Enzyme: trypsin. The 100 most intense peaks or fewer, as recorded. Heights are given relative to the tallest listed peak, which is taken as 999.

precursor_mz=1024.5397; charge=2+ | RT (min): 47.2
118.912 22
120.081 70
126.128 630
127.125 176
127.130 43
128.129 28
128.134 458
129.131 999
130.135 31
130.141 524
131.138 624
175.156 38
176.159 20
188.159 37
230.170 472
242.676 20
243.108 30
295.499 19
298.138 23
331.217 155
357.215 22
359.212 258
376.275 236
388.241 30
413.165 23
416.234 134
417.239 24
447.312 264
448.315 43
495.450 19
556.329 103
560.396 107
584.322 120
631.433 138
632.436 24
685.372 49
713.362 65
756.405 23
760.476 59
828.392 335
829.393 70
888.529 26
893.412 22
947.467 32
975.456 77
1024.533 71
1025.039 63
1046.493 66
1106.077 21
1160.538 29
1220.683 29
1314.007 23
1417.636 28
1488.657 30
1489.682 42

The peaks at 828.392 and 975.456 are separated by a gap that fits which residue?
The gap comes to 147.064. The residue that fits is phenylalanine (F), residue mass 147.068.

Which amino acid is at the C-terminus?
Lysine, K.

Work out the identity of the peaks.
120.08 -> imm(F); 126.13 -> reporter ion; 127.13 -> reporter ion; 127.13 -> reporter ion; 128.13 -> reporter ion; 128.13 -> reporter ion; 129.13 -> reporter ion; 130.14 -> reporter ion; 130.14 -> reporter ion; 131.14 -> reporter ion; 230.17 -> cleaved tag; 243.11 -> internal-NQ; 298.14 -> internal-PAE; 331.22 -> a1; 359.21 -> b1; 376.28 -> y1; 388.24 -> a2; 413.17 -> internal-PAED; 416.23 -> b2; 417.24 -> b2 iso1; 447.31 -> y2; 448.32 -> y2 iso1; 556.33 -> a4; 560.40 -> y3; 584.32 -> b4; 631.43 -> y4; 632.44 -> y4 iso1; 685.37 -> a5; 713.36 -> b5; 760.48 -> y5; 828.39 -> b6; 829.39 -> b6 iso1; 888.53 -> y6; 947.47 -> a7; 975.46 -> b7; 1024.53 -> precursor(2+); 1025.04 -> precursor(2+) iso1; 1046.49 -> b8; 1160.54 -> b9; 1220.68 -> y9; 1417.64 -> b11

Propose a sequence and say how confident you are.
[TMT6plex]-EGPAEDFANQEAIAK[TMT6plex]
Conf.: very high, 99%
Other candidates: none found

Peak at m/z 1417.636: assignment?
The identity of the m/z 1417.636 peak is b11: the first 11 residues (EGPAEDFANQE), charge 1+.

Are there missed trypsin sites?
There are none.

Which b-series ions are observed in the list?
b1, b2, b4, b5, b6, b7, b8, b9 and b11.

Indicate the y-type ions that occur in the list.
y1, y2, y3, y4, y5, y6 and y9.